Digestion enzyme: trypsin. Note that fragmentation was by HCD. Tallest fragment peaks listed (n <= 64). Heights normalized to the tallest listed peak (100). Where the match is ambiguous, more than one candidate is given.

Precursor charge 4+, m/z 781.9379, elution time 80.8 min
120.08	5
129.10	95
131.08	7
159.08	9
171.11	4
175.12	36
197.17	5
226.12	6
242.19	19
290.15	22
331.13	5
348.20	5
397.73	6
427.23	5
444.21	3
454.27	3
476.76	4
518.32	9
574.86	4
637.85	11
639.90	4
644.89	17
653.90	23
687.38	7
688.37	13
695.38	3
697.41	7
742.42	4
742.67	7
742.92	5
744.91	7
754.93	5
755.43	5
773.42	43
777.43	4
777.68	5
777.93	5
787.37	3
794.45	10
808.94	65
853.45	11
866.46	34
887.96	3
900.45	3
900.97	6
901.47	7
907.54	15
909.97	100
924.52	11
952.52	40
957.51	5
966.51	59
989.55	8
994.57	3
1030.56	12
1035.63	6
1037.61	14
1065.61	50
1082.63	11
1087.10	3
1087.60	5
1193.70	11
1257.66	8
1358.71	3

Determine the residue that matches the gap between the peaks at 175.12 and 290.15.
Delta = 115.03; match: aspartate (D) (residue mass 115.03).

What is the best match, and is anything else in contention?
1. ASPQLREAVLKLSDAGITPLFLTRQEDR, 99%

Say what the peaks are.
175.12 y1; 290.15 y2; 637.85 y10 2+; 688.37 y11 2+; 744.91 y12 2+; 773.42 y13 2+; 808.94 y14 2+; 866.46 y15 2+; 909.97 y16 2+; 966.51 y17 2+; 1030.56 y18 2+; 687.38 y18 3+; 1087.10 y19 2+; 989.55 y26 3+; 742.42 y26 4+; 159.08 b2; 853.45 b8; 427.23 b8 2+; 952.52 b9; 476.76 b9 2+; 1065.61 b10; 1193.70 b11; 653.90 b12 2+; 697.41 b13 2+; 754.93 b14 2+; 787.37 y6-NH3; 900.45 y7-NH3; 1257.66 y10-NH3; 1358.71 y11-NH3; 900.97 y16-H2O 2+; 901.47 y16-NH3 2+; 957.51 y17-H2O 2+; 644.89 b12-H2O 2+; 131.08 a2; 924.52 a9; 1037.61 a10; 777.43 p-H2O 4+; 777.68 p-NH3 4+; 171.11 int AV; 226.12 int PQ; 242.19 int LK; 331.13 int SDAG; 695.38 int PQLREA; 120.08 imm F; 742.67 y26 4+ M+1; 742.92 y26 4+ M+2; 755.43 b14 2+ M+1; 777.93 p-NH3 4+ M+1; 1087.60 y19 2+ M+1